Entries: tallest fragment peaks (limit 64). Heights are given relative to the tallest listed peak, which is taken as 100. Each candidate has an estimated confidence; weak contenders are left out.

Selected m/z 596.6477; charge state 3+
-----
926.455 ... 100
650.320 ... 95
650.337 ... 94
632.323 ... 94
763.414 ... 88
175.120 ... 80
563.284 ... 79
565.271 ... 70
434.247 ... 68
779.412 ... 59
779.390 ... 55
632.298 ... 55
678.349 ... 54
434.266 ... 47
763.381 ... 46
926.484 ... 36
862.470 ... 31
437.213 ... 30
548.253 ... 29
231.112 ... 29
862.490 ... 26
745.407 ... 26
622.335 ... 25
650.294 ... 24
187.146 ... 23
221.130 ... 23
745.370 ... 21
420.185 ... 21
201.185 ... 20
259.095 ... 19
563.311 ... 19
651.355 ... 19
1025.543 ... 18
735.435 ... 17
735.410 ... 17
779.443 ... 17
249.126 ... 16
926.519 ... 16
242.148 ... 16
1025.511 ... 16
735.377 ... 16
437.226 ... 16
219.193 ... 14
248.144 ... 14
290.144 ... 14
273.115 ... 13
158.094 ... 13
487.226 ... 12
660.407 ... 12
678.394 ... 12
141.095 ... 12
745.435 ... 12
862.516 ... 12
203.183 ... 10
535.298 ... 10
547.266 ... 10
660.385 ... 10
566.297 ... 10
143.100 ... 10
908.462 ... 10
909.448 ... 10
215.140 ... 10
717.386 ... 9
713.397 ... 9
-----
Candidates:
1) (itraq8)-EESLVFTLQFDR - high
Mods: an iTRAQ 8-plex tag on the N-terminus; Calculated mass: 1786.9408 Da; Mass error: -10.9 ppm; Matched intensity: 53%; Bond coverage: 10 of 11; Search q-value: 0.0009; Stretches of unproven order: E2-S3
Fragment matches:
158.094 y1-NH3
175.120 y1
187.146 internal TL-CO
215.140 internal TL
221.130 internal FT-CO
231.112 internal FT-H2O
242.148 internal LQ
249.126 internal FT
273.115 y2-NH3
290.144 y2
420.185 y3-NH3
434.247 b1
437.213 y3
535.298 a2
547.266 y4-H2O
548.253 y4-NH3
565.271 y4
622.335 a3
632.323 b3-H2O
650.337 b3
678.349 y5
745.407 b4-H2O
763.414 b4
779.412 y6
862.490 b5
908.462 y7-H2O
909.448 y7-NH3
926.484 y7
1025.543 y8

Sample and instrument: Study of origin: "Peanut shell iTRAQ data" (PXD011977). Taxon: Arachis hypogaea. Recorded for this sample: run type: fraction series; material: shell; extract: high-pH reversed-phase peptide fraction; itraq channels: mixed treatment conditions. The digest was prepared with trypsin. The measurements were made on TripleTOF 5600.